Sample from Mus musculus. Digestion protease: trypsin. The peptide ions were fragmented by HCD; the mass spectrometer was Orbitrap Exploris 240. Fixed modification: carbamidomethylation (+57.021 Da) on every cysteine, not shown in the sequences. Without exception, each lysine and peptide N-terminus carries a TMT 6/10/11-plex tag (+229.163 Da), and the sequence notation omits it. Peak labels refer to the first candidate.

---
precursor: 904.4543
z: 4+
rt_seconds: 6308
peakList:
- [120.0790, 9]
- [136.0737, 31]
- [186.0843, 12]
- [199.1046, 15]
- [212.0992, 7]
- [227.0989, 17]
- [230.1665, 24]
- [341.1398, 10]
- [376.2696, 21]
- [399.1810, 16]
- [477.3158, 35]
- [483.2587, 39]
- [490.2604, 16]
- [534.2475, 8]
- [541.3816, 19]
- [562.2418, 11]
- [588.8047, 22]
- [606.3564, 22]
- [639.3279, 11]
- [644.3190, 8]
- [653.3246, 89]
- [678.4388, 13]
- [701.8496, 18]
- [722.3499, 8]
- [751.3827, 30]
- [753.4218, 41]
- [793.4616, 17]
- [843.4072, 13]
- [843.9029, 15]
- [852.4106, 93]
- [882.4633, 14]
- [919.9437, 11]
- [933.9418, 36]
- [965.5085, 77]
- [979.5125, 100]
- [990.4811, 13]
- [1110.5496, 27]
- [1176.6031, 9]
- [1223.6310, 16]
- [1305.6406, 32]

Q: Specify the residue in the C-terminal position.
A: Residue: lysine (K).

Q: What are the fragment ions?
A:
mz,ion
979.5125,y(6)
852.4106,b(14)^2
653.3246,b(10)^2
965.5085,b(7)
753.4218,y(4)
483.2587,b(7)^2
933.9418,b(15)^2
477.3158,y(2)
1305.6406,b(10)
136.0737,Y immonium
751.3827,b(12)^2
1110.5496,y(7)
230.1665,cleaved tag
606.3564,y(3)
588.8047,b(9)^2
376.2696,y(1)
541.3816,b(3)
701.8496,b(11)^2
227.0989,int. EP
793.4616,b(5)
490.2604,y(6)^2
399.1810,int. PVSD
1223.6310,y(8)
843.9029,b(14)-17^2
199.1046,int. EP-28
882.4633,y(5)
843.4072,b(14)-18^2
990.4811,b(16)^2
678.4388,b(4)
186.0843,int. NA
562.2418,int. PVSDY
341.1398,int. PNE
120.0790,F immonium
1176.6031,b(9)
644.3190,b(10)-18^2
212.0992,int. PN

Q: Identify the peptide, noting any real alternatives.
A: VVLHDGDPNEPVSDYINANIIMPEFETK (confidence 0.99)

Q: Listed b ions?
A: b3, b4, b5, b7, b9, b10, b11, b12, b14, b15 and b16.

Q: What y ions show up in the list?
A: y1, y2, y3, y4, y5, y6, y7 and y8.